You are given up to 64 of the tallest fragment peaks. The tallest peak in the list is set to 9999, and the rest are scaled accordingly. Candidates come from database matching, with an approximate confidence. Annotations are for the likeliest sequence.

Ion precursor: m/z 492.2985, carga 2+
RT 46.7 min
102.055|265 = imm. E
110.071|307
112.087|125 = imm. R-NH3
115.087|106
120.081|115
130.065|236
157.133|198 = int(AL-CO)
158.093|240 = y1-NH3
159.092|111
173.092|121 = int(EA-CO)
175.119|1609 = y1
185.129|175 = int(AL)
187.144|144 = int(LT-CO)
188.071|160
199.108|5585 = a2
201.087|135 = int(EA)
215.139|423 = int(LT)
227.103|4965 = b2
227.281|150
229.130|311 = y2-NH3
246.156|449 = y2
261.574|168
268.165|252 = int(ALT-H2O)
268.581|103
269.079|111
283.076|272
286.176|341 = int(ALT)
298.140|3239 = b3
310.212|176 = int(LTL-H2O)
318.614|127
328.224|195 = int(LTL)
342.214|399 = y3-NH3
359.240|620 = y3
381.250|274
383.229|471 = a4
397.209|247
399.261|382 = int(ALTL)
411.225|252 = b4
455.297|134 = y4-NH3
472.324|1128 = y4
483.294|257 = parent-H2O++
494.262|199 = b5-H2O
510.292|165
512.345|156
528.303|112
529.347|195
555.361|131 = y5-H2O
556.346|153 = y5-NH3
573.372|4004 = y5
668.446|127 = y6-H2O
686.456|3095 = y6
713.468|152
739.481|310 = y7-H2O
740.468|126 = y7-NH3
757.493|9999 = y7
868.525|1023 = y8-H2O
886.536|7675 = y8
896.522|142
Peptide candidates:
#1 PEALTLLAR - almost certain
Modified residues: none
Intensity explained: 94%
Peptide ends: one end was not made by the enzyme

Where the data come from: Proteins were cut into peptides with trypsin. For these spectra the fragmentation method was HCD.